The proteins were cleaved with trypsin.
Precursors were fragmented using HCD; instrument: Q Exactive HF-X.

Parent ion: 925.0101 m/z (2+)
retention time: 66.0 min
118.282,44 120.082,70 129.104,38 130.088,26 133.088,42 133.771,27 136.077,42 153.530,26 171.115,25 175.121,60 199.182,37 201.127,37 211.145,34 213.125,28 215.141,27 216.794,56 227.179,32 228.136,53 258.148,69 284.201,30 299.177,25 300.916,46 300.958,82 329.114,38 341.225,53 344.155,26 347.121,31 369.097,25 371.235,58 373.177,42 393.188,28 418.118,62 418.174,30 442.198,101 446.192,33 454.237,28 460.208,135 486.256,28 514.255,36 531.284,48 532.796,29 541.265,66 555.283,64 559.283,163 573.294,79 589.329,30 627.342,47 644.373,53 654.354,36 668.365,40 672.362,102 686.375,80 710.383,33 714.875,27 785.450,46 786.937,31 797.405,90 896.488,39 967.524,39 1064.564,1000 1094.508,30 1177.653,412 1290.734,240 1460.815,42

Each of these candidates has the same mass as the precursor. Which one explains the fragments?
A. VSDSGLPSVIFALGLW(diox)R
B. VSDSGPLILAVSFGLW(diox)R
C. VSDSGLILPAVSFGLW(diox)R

C
b and y ions matched to peaks: 6 for A, 5 for B and 11 for C.

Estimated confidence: probable, 90%
Fragment assignments: 120.082 -> imm F, 171.115 -> int(GL), 175.121 -> y1, 199.182 -> int(LI-CO), 211.145 -> int(LP), 227.179 -> int(LI), 258.148 -> int(SGL), 284.201 -> int(GLI), 347.121 -> int(SDSG), 371.235 -> int(SGLI), 373.177 -> int(DSGL), 393.188 -> y2, 446.192 -> b5, 531.284 -> a6, 541.265 -> b6-H2O, 559.283 -> b6, 589.329 -> y10 2+, 644.373 -> a7, 654.354 -> b7-H2O, 672.362 -> b7, 785.450 -> b8, 797.405 -> y6, 967.524 -> y8, 1064.564 -> y9, 1177.653 -> y10, 1290.734 -> y11